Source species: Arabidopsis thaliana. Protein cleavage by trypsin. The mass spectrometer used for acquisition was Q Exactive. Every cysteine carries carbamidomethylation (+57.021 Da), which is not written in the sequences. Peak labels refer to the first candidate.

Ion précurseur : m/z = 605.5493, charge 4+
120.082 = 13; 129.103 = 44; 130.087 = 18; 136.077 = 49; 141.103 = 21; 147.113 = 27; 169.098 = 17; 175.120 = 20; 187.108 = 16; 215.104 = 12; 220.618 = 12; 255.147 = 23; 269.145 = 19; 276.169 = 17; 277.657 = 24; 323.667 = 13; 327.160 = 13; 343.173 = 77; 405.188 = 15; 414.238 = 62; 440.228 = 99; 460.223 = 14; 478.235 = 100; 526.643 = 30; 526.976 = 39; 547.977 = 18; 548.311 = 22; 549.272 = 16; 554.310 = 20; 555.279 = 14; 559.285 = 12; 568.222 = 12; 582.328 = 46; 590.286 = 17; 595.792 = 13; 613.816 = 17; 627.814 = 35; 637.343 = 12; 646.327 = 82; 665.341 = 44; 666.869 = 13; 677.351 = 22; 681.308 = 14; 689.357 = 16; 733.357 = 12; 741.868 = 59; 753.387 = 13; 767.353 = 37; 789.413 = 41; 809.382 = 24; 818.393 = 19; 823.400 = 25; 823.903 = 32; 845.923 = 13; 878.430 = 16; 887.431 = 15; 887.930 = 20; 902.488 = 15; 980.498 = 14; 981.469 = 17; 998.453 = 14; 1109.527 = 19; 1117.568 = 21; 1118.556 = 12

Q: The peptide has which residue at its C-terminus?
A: Residue: lysine (K).

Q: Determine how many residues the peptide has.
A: The peptide is 21 residues long.

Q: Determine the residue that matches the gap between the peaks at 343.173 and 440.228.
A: The residue matching the gap of 97.055 is proline (P), residue mass 97.053.

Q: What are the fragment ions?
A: 147.113 is y1 +K, 478.235 is y4 +PSM[Oxidation], 549.272 is y5 +A, 646.327 is y6 +P, 323.667 is y6^2, 343.173 is b3 +ARD, 440.228 is b4 +P, 220.618 is b4^2, 269.145 is b5^2 +P, 665.341 is b6 +Q, 980.498 is b9 +PAF, 1117.568 is b10 +H, 559.285 is b10^2, 627.814 is b11^2 +H, 677.351 is b12^2 +V, 741.868 is b13^2 +E, 823.400 is b14^2 +Y, 887.431 is b15^2 +Q, 129.103 is y1-18, 130.087 is y1-17, 414.238 is y4-64, 460.223 is y4-18, 582.328 is y6-64, 981.469 is y17-18^2, 733.357 is b13-17^2, 878.430 is b15-18^2, 637.343 is a6, 141.103 is int. PA-28, 169.098 is int. PA, 590.286 is int. PAFHH, 689.357 is int. PAFHHV, 120.082 is immonium F, 136.077 is immonium Y, 823.903 is b14^2 13C, 887.930 is b15^2 13C

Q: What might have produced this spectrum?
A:
* ARDPPQPAFHHVEYQPAPSM[Oxidation]K	99%

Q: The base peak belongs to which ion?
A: m/z 478.235 is y4: the last 4 residues (PSMK), charge 1+.

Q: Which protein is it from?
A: Shikimate O-hydroxycinnamoyltransferase (HST, Q9FI78), residues 190 to 210; it is shared, with other genes numbering 4.